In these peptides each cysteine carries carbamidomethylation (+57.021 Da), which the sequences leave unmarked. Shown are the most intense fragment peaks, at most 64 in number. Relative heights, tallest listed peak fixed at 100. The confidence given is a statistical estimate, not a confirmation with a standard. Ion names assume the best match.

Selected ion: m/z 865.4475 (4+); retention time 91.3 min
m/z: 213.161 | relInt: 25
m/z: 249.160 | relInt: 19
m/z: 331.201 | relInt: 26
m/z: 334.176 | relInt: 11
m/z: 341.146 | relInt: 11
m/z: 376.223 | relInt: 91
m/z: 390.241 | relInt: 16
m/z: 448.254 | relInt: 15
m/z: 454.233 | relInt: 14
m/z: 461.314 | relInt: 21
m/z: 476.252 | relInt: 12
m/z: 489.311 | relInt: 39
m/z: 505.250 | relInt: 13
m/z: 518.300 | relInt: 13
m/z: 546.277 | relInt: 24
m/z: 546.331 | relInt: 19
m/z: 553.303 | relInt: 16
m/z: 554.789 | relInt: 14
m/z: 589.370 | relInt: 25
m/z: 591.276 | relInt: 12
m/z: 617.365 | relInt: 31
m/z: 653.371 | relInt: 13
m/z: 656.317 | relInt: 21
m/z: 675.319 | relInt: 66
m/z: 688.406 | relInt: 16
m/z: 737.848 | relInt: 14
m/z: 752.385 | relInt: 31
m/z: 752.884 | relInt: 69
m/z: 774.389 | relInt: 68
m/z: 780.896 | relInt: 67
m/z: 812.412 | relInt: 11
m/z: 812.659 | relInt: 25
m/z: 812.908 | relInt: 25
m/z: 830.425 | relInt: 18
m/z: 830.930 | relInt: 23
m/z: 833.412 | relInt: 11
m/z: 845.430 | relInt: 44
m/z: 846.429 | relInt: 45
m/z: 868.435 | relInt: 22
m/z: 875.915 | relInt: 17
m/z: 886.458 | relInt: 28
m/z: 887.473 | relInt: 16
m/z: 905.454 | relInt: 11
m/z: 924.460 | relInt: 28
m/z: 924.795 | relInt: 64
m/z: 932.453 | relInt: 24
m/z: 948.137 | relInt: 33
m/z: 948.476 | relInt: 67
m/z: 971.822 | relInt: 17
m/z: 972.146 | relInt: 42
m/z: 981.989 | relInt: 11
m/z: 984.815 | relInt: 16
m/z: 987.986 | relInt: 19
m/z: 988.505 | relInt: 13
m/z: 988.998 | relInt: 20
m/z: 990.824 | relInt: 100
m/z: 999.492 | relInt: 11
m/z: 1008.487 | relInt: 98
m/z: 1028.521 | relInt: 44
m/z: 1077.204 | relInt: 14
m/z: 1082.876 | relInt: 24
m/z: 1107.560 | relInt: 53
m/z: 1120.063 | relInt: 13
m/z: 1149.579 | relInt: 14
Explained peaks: 546.277: y4; 675.319: y5; 774.389: y6; 845.430: y7; 1008.487: y8; 1107.560: y9; 752.385: y13^2; 780.896: y14^2; 830.425: y15^2; 987.986: y18^2; 1149.579: y21^2; 924.460: y26^3; 948.137: y27^3; 971.822: y28^3; 990.824: y29^3; 1028.521: y30^3; 1082.876: y31^3; 812.412: y31^4; 213.161: b2; 376.223: b3; 489.311: b4; 546.331: b5; 617.365: b6; 688.406: b7; 1120.063: b23^2; 461.314: a4; 589.370: a6; 334.176: int(YLG); 341.146: int(GPEG); 390.241: int(LYL); 812.659: y31^4+i; 812.908: y31^4+2i; 830.930: y15^2+i; 846.429: y7+i; 924.795: y26^3+i; 948.476: y27^3+i
Proposed sequence: VLYLGAAN[Deamidated]GTTVSHVSDIVGPEGLVYAVEFSHR
How sure: moderate, 80%
Also possible: VLYLGAANGTTVSHVSDIVGPEGLVYAVEFSHR picked at isotope +1 [very low, 5%]
The 1 Da shift has two readings: isotope or deamidation.
Measured neutral mass: 3457.761 Da

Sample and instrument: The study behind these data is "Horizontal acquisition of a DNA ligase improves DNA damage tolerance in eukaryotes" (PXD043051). Material from Adineta vaga was analysed. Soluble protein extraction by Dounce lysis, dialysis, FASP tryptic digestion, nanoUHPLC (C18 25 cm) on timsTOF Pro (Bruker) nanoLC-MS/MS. Proteins were digested with trypsin. Measured on timsTOF Pro.